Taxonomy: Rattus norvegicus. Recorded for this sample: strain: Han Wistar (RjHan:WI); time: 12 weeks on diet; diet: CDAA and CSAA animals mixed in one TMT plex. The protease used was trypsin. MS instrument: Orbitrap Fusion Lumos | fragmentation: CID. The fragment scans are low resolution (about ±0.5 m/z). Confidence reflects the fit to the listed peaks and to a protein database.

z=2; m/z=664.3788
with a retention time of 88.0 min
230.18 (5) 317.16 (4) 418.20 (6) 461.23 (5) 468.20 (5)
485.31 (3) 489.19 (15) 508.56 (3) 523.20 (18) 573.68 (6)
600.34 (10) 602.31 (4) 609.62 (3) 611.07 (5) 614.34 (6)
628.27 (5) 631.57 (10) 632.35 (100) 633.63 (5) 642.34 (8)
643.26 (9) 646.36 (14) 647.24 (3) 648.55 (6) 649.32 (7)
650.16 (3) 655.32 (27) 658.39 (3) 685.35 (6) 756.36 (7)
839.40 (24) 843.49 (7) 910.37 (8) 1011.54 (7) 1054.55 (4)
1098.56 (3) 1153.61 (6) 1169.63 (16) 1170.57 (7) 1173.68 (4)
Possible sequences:
* [TMT6plex]-STAPVASPNVR (99%)
Modified residues: a TMT 6/10/11-plex tag on the N-terminus; Elemental formula: C54[13C]4H99N16[15N]O18; Monoisotopic mass: 1326.7459 Da; Mass error: -2.1 ppm; Matched intensity: 36%; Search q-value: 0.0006; Organism: Rattus norvegicus; Neutral mass: 1326.743 Da; Residues the ladder does not order: P4-V5, P8-N9
Peak identities:
230.18 (5)[?] 317.16 (4)[b1] 418.20 (6)[b2] 461.23 (5)[a3] 468.20 (5)[y4-NH3]
485.31 (3)[y4] 489.19 (15)[b3] 508.56 (3)[?] 523.20 (18)[?] 573.68 (6)[?]
600.34 (10)[?] 602.31 (4)[?] 609.62 (3)[?] 611.07 (5)[?] 614.34 (6)[?]
628.27 (5)[?] 631.57 (10)[?] 632.35 (100)[?] 633.63 (5)[?] 642.34 (8)[?]
643.26 (9)[y6] 646.36 (14)[?] 647.24 (3)[?] 648.55 (6)[?] 649.32 (7)[?]
650.16 (3)[?] 655.32 (27)[precursor-H2O++] 658.39 (3)[?] 685.35 (6)[b5] 756.36 (7)[b6]
839.40 (24)[y8] 843.49 (7)[b7] 910.37 (8)[y9] 1011.54 (7)[y10] 1054.55 (4)[b9]
1098.56 (3)[?] 1153.61 (6)[b10] 1169.63 (16)[?] 1170.57 (7)[?] 1173.68 (4)[?]